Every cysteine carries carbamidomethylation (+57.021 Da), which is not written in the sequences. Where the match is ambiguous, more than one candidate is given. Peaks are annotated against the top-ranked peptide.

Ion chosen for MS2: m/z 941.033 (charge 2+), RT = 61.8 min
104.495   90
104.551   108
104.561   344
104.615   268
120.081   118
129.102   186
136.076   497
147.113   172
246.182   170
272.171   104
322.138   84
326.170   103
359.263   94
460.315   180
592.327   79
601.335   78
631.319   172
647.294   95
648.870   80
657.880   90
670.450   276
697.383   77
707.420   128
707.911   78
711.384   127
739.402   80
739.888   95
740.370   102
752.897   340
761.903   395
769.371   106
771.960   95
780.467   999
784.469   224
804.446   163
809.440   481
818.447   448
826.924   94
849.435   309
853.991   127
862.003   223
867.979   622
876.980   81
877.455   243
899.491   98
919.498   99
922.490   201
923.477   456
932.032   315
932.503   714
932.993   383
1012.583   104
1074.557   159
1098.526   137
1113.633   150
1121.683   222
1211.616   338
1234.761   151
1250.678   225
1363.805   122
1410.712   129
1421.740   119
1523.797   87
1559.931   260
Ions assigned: 147.113 [y1 +K] | 246.182 [y2 +V] | 359.263 [y3 +I] | 460.315 [y4 +T] | 670.450 [y6 +PL] | 1121.683 [y10] | 1234.761 [y11 +L] | 1363.805 [y12 +E] | 1559.931 [y14 +PV] | 780.467 [y14^2] | 862.003 [y15^2 +Y] | 322.138 [b3 +SAY] | 647.294 [b6 +PVE] | 1074.557 [b10] | 1211.616 [b11 +H] | 1421.740 [b13 +PL] | 711.384 [b13^2] | 761.903 [b14^2 +T] | 818.447 [b15^2 +I] | 867.979 [b16^2 +V] | 129.102 [y1-18] | 771.960 [y14-17^2] | 752.897 [b14-18^2] | 809.440 [b15-18^2] | 932.032 [prec-18^2] | 326.170 [int(PVE)] | 136.076 [imm(Y)]
Ranking: {"SAYPVELGTRHPLTIVK": "confident, 99%"}
Modified residues: none
Chemical formula: C86H141N23O24
Calculated mass: 1880.0520 Da
Neutral mass: 1880.051 Da
Order not shown by the fragments: S1-A2, P4-V5, G8-R10, P12-L13

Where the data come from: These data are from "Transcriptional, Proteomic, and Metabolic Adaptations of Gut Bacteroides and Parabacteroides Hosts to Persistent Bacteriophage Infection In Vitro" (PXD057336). Peptides were produced with trypsin as the protease. MS2 spectra: HCD, acquired on Orbitrap Exploris 480.